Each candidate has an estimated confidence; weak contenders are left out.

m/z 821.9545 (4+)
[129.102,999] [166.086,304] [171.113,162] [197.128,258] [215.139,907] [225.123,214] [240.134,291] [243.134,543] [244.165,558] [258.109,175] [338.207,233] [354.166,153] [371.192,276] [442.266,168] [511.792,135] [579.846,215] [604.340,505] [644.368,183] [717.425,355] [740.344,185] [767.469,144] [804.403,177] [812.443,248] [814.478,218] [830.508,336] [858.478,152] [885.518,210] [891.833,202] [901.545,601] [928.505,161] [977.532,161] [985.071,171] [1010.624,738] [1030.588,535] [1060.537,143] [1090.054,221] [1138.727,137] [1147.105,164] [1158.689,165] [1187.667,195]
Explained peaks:
y2: 244.165
y9: 1010.624
y10: 1138.727
y18^2: 985.071
y23^3: 858.478
b2: 243.134
y1-H2O: 129.102
b2-H2O: 225.123
b3-H2O: 338.207
a2: 215.139
int LEQ: 371.192
int KAEI: 442.266
Top hit: ELLEQVAEFEKAEITSSNKKPILDVTKPK
Chance of being right: 60%
Observed mass: 3283.789 Da

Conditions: This sample is of Homo sapiens origin. Sample details: clinical group: histologically normal; time: fetal; material: ovary; extract: basic reversed-phase peptide fractionation; method: basic reversed-phase fractionation, LTQ Orbitrap Elite; fraction: 23. The digest was prepared with trypsin. MS2 fragmentation method: HCD.